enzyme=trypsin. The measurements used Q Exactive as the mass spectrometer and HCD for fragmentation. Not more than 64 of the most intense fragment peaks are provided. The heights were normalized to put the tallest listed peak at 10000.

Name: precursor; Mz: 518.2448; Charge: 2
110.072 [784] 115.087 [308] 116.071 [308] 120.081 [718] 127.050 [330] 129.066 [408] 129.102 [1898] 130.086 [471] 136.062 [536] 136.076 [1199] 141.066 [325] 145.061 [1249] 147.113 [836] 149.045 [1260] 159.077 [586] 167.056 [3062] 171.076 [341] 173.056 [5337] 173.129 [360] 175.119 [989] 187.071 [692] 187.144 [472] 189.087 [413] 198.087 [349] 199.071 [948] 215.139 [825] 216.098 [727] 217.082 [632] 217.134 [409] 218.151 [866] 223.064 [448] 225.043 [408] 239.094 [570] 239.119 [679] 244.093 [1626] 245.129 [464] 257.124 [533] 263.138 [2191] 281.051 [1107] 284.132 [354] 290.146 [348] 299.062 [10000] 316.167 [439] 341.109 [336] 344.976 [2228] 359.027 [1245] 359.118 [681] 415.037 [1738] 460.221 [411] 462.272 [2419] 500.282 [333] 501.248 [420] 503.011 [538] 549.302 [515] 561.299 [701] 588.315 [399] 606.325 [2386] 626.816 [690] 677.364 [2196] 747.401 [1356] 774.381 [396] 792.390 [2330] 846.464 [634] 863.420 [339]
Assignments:
mz,ion
147.113,y1+ +K
218.151,y2+ +A
462.272,y4+ +PF
549.302,y5+ +S
606.325,y6+ +G
677.364,y7+ +A
792.390,y8+ +D
863.420,y9+ +A
173.056,b2+ +DG
244.093,b3+ +A
359.118,b4+ +D
129.102,y1-H2O+
130.086,y1-NH3+
588.315,y6-H2O+
774.381,y8-H2O+
341.109,b4-H2O+
145.061,a2+
216.098,a3+
316.167,PFA internal
120.081,imm(F)
Proposed peptides: {"DGADAGSPFAK": "almost certain, 99%"}
Modified residues: none; Molecular formula: C44H66N12O17; Intensity explained: 38%; Bond coverage: 8 of 10; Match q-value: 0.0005; Protein: AAA+ ATPase domain-containing protein (BJF96_g7165, A0AA44WF96); Position in protein: 231-241; Protein's organism: Verticillium dahliae; Order taken from the database: D1-G2, P8-F9